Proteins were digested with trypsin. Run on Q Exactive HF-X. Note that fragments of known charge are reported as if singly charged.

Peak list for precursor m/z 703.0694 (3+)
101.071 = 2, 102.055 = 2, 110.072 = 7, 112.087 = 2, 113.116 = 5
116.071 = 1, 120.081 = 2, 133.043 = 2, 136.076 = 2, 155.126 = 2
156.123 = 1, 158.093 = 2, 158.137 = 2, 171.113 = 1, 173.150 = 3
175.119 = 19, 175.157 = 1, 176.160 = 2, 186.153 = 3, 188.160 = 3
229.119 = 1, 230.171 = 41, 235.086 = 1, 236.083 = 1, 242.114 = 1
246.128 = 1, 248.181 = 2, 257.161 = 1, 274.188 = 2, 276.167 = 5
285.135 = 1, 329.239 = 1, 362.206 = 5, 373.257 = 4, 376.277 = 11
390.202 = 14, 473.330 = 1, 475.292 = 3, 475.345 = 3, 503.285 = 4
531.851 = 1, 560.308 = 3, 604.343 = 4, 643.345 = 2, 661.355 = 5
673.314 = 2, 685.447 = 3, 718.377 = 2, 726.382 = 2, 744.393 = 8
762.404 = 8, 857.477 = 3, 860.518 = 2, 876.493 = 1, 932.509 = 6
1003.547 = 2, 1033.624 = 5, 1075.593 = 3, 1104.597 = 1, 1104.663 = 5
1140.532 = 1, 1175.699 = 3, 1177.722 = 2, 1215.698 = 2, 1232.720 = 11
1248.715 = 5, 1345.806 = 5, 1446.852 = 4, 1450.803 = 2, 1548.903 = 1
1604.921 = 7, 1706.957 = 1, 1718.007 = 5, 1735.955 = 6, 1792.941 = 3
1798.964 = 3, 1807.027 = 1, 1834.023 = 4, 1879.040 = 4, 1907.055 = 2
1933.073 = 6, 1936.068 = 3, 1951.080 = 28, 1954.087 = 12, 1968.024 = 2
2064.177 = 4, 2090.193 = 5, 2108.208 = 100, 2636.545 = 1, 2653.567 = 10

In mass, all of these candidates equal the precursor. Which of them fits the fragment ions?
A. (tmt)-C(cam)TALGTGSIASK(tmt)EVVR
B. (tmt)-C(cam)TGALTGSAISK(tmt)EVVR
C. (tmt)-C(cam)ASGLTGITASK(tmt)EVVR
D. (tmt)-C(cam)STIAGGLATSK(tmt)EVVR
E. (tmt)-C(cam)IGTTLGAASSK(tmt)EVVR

Answer: E

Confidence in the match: almost certain
Labelled peaks: 230.171 is tag ion; 175.119 is y1; 390.202 is b1; 1232.720 is y10; 762.404 is b5; 744.393 is b5-H2O; 1604.921 is y14; 932.509 is b7; 1933.073 is b15; 1345.806 is y11; 362.206 is a1; 1718.007 is y15; 661.355 is b4; 1104.663 is y8; 1033.624 is y7; 373.257 is y3; 1446.852 is y12; 503.285 is b2; 1834.023 is b14; 560.308 is b3; 1175.699 is y9; 685.447 is internal-K(tmt)EVV; 475.292 is a2; 857.477 is b6-H2O; 158.093 is y1-NH3; 274.188 is y2; 1003.547 is b8; 102.055 is immonium E; 1215.698 is y10-NH3; 133.043 is immonium C(cam); 112.087 is immonium R-NH3; 643.345 is b4-H2O; 257.161 is y2-NH3